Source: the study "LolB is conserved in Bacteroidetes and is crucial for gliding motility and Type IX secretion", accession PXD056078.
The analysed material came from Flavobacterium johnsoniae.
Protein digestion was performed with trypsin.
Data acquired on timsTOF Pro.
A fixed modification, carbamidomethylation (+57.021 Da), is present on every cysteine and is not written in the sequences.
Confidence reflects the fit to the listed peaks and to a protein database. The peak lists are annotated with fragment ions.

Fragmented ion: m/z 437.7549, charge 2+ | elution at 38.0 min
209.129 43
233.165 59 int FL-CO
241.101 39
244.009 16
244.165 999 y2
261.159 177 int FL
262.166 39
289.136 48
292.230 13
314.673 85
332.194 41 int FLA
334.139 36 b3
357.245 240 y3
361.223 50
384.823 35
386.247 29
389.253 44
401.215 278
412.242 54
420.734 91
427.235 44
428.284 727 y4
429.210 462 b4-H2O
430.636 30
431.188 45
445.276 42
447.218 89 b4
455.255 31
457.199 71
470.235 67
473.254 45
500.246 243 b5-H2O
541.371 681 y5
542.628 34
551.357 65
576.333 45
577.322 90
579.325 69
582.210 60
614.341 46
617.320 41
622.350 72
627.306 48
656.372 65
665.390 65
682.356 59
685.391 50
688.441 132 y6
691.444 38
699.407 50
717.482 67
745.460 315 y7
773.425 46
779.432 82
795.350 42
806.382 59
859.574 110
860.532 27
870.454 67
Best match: EGFLALPK
Match confidence: 99%
Modifications: none; Formula: C42H67N9O11; Monoisotopic mass: 873.4960 Da; Precursor mass error: -0.9 ppm; Backbone bonds with an ion: 6 of 7; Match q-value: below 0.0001; Source protein: Beta-glucosidase (SAMN05444388_104193, A0A1M5MJ24); Protein positions: 492-499; Protein's organism: Flavobacterium johnsoniae; Neutral mass: 873.495 Da